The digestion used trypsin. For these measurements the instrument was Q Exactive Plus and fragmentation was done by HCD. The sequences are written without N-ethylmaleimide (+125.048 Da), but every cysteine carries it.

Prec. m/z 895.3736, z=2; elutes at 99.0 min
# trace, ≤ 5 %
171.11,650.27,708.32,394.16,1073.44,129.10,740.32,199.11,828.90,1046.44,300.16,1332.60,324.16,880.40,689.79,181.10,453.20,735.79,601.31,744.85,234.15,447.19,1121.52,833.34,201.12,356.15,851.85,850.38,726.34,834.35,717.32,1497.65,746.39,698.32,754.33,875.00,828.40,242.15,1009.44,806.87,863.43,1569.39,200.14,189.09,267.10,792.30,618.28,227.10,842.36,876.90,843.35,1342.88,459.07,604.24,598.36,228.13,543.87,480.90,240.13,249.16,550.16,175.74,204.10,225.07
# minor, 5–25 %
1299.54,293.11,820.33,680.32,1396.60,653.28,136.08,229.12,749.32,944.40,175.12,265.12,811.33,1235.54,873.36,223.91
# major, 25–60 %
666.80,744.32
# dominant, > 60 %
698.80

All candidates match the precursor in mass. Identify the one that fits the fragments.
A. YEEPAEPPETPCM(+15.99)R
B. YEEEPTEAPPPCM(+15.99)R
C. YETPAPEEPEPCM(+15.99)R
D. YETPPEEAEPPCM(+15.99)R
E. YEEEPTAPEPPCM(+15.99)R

D, sequence YETPPEEAEPPCM(+15.99)R.

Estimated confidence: very strong, 99%
Matched peaks: y(11)^2 at 698.80; y(11)-CH4SO^2 at 666.80; y(5) at 744.32; y(10) at 1299.54; b(2) at 293.11; y(5)-CH4SO at 680.32; y(11) at 1396.60; int PPEEAE at 653.28; imm(Y) at 136.08; y(12)^2 at 749.32; y(7) at 944.40; y(1) at 175.12; a(2) at 265.12; y(10)-CH4SO at 1235.54; y(6) at 873.36; int TP-CO at 171.11; y(10)^2 at 650.27; b(3) at 394.16; y(8) at 1073.44; y(12)-H2O^2 at 740.32; int TP at 199.11; b(9) at 1046.44; y(11)-CH4SO at 1332.60; int PPE at 324.16; y(7)-CH4SO at 880.40; y(11)-H2O^2 at 689.79; int TP-H2O at 181.10; int PPEE at 453.20; int PEE at 356.15; y(12)-CH4SO^2 at 717.32; y(12) at 1497.65; y(8)-CH4SO at 1009.44; y(10)-CH4SO^2 at 618.28; int PE at 227.10